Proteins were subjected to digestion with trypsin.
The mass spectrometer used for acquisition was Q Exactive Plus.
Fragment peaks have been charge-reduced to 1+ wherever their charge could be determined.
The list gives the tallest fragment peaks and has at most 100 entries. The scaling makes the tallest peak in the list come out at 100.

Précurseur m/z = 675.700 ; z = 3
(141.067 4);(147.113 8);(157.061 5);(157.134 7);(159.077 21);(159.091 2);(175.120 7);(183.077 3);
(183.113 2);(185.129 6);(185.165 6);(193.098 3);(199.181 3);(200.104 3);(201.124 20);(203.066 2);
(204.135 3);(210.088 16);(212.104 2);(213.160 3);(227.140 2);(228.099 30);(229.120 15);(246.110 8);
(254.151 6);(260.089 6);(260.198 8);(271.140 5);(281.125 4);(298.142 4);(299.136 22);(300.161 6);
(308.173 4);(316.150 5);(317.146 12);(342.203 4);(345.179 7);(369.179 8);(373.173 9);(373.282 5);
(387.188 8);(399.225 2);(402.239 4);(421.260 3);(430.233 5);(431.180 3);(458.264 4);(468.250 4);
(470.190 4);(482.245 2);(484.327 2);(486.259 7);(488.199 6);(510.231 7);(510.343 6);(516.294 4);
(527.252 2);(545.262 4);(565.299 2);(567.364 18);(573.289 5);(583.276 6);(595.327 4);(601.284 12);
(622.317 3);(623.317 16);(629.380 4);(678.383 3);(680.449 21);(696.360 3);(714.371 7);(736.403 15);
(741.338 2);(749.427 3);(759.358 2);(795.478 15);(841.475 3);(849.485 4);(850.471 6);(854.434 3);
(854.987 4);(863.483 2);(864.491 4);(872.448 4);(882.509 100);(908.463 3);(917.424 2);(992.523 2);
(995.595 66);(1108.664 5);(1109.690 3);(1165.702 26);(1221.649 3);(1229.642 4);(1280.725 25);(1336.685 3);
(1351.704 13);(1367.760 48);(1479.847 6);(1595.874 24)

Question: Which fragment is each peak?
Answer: 147.113 (y1); 260.198 (y2); 373.282 (y3); 510.343 (y4); 567.364 (y5); 680.449 (y6); 795.478 (y7); 882.509 (y8); 995.595 (y9); 1165.702 (y11); 1280.725 (y12); 1367.760 (y13); 1595.874 (y15); 854.987 (y16²⁺); 159.077 (b2); 246.110 (b3); 317.146 (b4); 430.233 (b5); 545.262 (b6); 917.424 (b10); 864.491 (y8-H2O); 141.067 (b2-H2O); 228.099 (b3-H2O); 299.136 (b4-H2O); 527.252 (b6-H2O); 402.239 (a5); 157.134 (internal AI-CO); 183.113 (internal LS-H2O); 185.129 (internal AI); 201.124 (internal LS); 203.066 (internal SD); 229.120 (internal ID); 260.089 (internal SDG); 298.142 (internal DLS-H2O); 308.173 (internal LGH); 316.150 (internal DLS); 342.203 (internal IDL); 373.173 (internal LSDG); 387.188 (internal SAID); 399.225 (internal DGLI); 421.260 (internal LGHI); 431.180 (internal DLSD)

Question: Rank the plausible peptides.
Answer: {"ASSAIDLSDGLISDLGHILK": 0.99}

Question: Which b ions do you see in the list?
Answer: b2, b3, b4, b5, b6 and b10.

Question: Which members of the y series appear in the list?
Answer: y1, y2, y3, y4, y5, y6, y7, y8, y9, y11, y12, y13, y15 and y16.